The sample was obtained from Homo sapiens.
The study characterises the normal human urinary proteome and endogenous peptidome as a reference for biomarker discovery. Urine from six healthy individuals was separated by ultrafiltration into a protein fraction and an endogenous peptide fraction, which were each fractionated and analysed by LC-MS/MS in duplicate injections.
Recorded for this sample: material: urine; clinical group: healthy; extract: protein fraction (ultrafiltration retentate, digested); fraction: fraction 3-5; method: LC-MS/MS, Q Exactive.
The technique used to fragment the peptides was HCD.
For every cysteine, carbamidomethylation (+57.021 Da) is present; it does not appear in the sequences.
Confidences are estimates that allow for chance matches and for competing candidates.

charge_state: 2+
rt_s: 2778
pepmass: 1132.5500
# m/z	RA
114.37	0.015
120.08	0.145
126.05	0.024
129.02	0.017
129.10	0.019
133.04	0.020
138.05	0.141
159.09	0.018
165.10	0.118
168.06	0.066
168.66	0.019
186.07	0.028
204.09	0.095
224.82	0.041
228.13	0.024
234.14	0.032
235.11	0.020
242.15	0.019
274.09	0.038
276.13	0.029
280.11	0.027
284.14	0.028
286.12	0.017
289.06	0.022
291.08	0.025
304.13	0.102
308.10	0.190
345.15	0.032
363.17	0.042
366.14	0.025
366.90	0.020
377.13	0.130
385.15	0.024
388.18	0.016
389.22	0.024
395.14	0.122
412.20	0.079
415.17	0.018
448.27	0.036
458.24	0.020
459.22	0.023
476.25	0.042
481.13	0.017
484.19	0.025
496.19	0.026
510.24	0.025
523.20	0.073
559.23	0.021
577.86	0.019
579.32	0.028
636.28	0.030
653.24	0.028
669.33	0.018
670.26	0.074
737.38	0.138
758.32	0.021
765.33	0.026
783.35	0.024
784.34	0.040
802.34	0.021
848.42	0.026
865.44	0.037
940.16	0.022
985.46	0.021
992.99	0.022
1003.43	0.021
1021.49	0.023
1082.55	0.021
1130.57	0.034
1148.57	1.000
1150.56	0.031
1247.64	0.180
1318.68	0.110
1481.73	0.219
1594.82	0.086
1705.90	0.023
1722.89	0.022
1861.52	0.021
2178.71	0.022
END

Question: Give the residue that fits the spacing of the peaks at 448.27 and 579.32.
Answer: Gap: 131.05 | Match: methionine (M) | Residue mass: 131.04

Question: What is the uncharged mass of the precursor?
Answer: From (m/z − 1.00728) × 2 we get 2263.085 Da.

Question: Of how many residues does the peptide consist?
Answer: Peptide length = 19 residues.

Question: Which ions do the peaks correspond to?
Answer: {"120.08": "imm. F", "129.10": "y(1)-H2O", "133.04": "imm. C(cam)", "159.09": "imm. W", "234.14": "y(2)", "235.11": "int SF", "242.15": "int QI", "276.13": "int FQ", "280.11": "a(2)", "284.14": "int PW", "308.10": "b(2)", "345.15": "int SFQ-H2O", "363.17": "int SFQ", "377.13": "b(3)-H2O", "389.22": "int FQI", "395.14": "b(3)", "412.20": "int PWQ", "448.27": "y(4)", "476.25": "int SFQI", "523.20": "int CSFQ", "579.32": "y(5)", "653.24": "b(5)-NH3", "670.26": "b(5)", "737.38": "y(7)", "765.33": "b(6)-H2O", "783.35": "b(6)", "848.42": "y(8)-NH3", "865.44": "y(8)", "1130.57": "y(10)-H2O", "1148.57": "y(10)", "1247.64": "y(11)", "1318.68": "y(12)", "1481.73": "y(13)", "1594.82": "y(14)", "1722.89": "y(15)"}

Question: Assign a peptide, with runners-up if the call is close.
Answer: FCSFQIYAVPWQGTMTLSK - secure

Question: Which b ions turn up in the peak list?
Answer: b2, b3, b5 and b6.

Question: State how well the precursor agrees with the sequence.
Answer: The calculated m/z comes out at 1132.5476, for an error of +2.1 ppm.